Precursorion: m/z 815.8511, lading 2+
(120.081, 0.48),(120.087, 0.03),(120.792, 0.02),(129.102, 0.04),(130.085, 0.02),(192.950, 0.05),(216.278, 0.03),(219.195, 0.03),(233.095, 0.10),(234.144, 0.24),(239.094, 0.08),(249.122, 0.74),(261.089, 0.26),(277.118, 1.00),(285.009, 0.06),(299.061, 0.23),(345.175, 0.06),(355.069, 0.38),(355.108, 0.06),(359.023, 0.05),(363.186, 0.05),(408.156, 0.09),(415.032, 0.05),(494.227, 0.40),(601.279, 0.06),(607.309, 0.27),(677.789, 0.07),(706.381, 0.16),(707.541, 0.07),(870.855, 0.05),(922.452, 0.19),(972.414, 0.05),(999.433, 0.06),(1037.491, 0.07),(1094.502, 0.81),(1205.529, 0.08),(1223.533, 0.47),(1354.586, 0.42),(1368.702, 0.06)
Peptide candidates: {"FEMEGDSEVIMESK": "99%"}
PTMs: none
Calculated monoisotopic mass: 1629.6902 Da
Precursor mass error: -1.6 ppm
Bonds covered: 10 of 13
Precursor neutral mass: 1629.688 Da
Order taken from the database: F1-E2, S7-E8, S13-K14
Fragment ions: 277.118 = b(2) | 1094.502 = y(10) | 249.122 = a(2) | 120.081 = imm(F) | 1223.533 = y(11) | 1354.586 = y(12) | 494.227 = y(4) | 607.309 = y(5) | 261.089 = int. EM | 234.144 = y(2) | 922.452 = y(8) | 706.381 = y(6) | 233.095 = int. EM-28 | 408.156 = b(3) | 1205.529 = y(11)-18 | 1037.491 = y(9) | 677.789 = y(12)^2 | 345.175 = y(3)-18 | 363.186 = y(3) | 129.102 = y(1)-18 | 130.085 = y(1)-17

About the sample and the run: The sample was obtained from Homo sapiens. MS/MS fragmentation: HCD.